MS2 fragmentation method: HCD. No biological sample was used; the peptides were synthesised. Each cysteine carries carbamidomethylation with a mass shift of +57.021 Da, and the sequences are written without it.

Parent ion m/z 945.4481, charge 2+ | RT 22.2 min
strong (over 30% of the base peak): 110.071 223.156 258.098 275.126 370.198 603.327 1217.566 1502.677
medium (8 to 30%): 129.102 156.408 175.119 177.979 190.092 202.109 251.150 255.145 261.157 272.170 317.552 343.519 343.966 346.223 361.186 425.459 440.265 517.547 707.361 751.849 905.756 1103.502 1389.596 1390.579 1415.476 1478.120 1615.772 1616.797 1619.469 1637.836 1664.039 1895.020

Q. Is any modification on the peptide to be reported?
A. No modification to report.

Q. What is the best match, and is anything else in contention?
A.
- HHIIGDNPNSSDYPAPR 99%

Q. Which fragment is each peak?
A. {"imm(H)": 110.071, "y1": 175.119, "internal HI-CO": 223.156, "internal HI": 251.150, "y2-NH3": 255.145, "y2": 272.170, "b2": 275.126, "b3-H2O": 370.198, "y4": 440.265, "y5": 603.327, "y14²⁺": 751.849, "y10": 1103.502, "y11": 1217.566, "y13": 1389.596, "y14": 1502.677, "y15": 1615.772}

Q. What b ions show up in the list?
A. b2.

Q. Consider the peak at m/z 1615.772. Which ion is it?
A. The annotation at m/z 1615.772 is y15, which stands for the last 15 residues (IIGDNPNSSDYPAPR), charge 1+.